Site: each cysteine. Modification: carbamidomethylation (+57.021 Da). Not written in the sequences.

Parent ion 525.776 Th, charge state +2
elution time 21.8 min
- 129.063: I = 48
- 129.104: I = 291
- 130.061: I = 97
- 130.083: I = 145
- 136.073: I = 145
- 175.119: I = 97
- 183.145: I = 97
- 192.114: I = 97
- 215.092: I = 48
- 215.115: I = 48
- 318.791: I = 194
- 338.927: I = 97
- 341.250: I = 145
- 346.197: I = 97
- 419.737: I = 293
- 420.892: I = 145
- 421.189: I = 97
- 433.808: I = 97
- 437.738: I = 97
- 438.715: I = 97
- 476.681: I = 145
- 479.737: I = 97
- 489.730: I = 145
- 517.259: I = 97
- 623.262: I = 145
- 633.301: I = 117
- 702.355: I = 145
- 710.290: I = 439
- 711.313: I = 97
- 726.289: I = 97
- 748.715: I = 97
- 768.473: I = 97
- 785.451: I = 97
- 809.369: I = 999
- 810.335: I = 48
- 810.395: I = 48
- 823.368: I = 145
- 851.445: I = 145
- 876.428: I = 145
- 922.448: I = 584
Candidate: KLVSMAMDR
Match confidence: confident
Mods: none
Theoretical neutral mass: 1049.5362 Da
Backbone bonds with an ion: 6 of 8
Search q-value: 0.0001
Taxon: Actinidia chinensis
Neutral mass: 1049.537 Da
Order not shown by the fragments: M5-A6, M7-D8
Explained peaks: 175.119 y1+; 341.250 b3+; 421.189 y3+; 438.715 b8++; 517.259 precursor-NH3++; 623.262 y5+; 710.290 y6+; 809.369 y7+; 876.428 b8+; 922.448 y8+

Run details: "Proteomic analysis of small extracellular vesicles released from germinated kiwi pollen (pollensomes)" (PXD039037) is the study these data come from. Taxonomy: Actinidia chinensis. Recorded for this sample: material: extracellular vesicles from pollen; treatment: germinated pollen; medium: germination medium (10% sucrose, boric acid, calcium nitrate). The sample was digested using trypsin. The mass spectrometer used for acquisition was TripleTOF 6600.